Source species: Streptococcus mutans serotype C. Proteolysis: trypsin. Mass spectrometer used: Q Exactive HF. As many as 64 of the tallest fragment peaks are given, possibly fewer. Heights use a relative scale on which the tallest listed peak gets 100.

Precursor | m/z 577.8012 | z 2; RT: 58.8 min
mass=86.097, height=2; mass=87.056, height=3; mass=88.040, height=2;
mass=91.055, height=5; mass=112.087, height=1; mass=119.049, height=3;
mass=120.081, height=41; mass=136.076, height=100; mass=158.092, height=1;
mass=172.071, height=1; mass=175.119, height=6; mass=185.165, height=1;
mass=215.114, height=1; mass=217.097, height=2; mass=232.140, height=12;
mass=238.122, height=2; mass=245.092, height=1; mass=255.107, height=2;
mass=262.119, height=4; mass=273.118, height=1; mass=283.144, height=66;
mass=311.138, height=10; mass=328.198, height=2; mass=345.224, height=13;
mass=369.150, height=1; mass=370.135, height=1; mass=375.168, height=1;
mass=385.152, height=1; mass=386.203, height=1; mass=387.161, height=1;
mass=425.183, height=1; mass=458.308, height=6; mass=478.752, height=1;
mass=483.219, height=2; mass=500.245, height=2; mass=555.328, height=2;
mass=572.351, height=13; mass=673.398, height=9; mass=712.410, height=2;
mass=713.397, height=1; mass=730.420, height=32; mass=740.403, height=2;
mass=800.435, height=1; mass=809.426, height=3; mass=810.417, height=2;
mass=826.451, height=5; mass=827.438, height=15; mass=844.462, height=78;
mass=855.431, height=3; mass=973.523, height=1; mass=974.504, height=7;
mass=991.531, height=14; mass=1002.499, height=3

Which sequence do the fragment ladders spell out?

The precursor sits at m/z 577.8012 with charge 2+, so the neutral mass is 1153.588 Da.

The y ladder begins at 19.018 (water plus a proton) and is read from the C-terminus:
y1 175.119: +156.101 = R
y2 232.140: +57.021 = G
y3 345.224: +113.084 = L/I
y4 458.308: +113.084 = L/I
y5 572.351: +114.043 = N
y6 673.398: +101.047 = T
y7 730.420: +57.022 = G
y8 844.462: +114.042 = N
y9 991.531: +147.069 = F
Subtract the last y ion from the whole peptide (MH+): 163.06 = Y

From the N-terminus, the b series, with one proton (1.007) as its origin:
b2 311.138: +310.131 = tentatively F + Y, order unknown
b3 425.183: +114.045 = N

Sequence matched: YFNGTNILGR (theoretical mass 1153.588 Da). The masses do not tell L from I, so that choice is not read from the ladders.

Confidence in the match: secure, 99%
Fragment assignments: 136.076 imm Y | 844.462 y8 | 283.144 a2 | 120.081 imm F | 730.420 y7 | 827.438 y8-NH3 | 991.531 y9 | 345.224 y3 | 572.351 y5 | 232.140 y2 | 311.138 b2 | 673.398 y6 | 974.504 y9-NH3 | 458.308 y4 | 175.119 y1 | 826.451 y8-H2O | 262.119 FN internal | 87.056 imm N | 712.410 y7-H2O | 328.198 y3-NH3 | 86.097 imm L/I | 555.328 y5-NH3 | 255.107 NGT-H2O internal | 273.118 NGT internal | 425.183 b3 | 112.087 imm R-NH3 | 172.071 NG internal | 158.092 y1-NH3 | 387.161 NGTN internal | 386.203 GTNI internal | 973.523 y9-H2O | 215.114 y2-NH3 | 713.397 y7-NH3